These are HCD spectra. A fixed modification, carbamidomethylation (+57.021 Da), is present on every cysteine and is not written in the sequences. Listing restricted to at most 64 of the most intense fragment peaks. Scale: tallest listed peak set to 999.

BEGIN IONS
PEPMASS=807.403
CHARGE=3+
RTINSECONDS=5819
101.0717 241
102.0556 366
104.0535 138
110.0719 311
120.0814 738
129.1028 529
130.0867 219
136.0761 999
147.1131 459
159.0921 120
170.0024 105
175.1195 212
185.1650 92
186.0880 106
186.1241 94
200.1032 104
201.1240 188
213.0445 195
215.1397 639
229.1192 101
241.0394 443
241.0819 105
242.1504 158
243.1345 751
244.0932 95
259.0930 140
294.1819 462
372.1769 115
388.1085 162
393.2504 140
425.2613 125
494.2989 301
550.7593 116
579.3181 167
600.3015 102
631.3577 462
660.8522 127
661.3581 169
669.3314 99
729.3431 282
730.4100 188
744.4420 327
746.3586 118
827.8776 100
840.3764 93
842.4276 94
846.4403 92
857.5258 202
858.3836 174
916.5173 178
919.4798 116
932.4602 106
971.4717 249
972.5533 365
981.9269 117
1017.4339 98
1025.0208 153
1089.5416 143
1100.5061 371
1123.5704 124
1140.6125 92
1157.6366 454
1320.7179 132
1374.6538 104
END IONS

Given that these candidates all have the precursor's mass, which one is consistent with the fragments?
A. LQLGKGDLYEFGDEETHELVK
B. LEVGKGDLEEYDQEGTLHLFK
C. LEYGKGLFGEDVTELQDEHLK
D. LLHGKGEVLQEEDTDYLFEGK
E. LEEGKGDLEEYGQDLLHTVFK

Final answer: E, LEEGKGDLEEYGQDLLHTVFK. Count of matched b and y ions: 2 for A, 4 for B, 3 for C, 1 for D and 22 for E.

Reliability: confident
Peak identities:
* 136.0761 = Imm-Y
* 243.1345 = b_2
* 120.0814 = Imm-F
* 215.1397 = a_2
* 129.1028 = y_1-H2O
* 631.3577 = y_5
* 294.1819 = y_2
* 147.1131 = y_1
* 1157.6366 = y_10
* 1100.5061 = b_10
* 102.0556 = Imm-E
* 972.5533 = y_8
* 744.4420 = y_6
* 110.0719 = Imm-H
* 494.2989 = y_4
* 729.3431 = b_7
* 971.4717 = b_9
* 101.0717 = Imm-Q
* 130.0867 = y_1-NH3
* 857.5258 = y_7
* 201.1240 = TV internal
* 661.3581 = y_11++ M+1
* 579.3181 = y_10++
* 1025.0208 = y_18++
* 1089.5416 = y_19++
* 259.0930 = EE internal
* 393.2504 = y_3
* 660.8522 = y_11++
* 550.7593 = b_10++
* 372.1769 = b_3
* 932.4602 = y_16++
* 186.0880 = GQ internal
* 241.0819 = EE-H2O internal
* 229.1192 = DL internal
* 244.0932 = QD internal
* 186.1241 = GK internal
* 842.4276 = b_8
* 1140.6125 = y_10-NH3
* 846.4403 = y_14++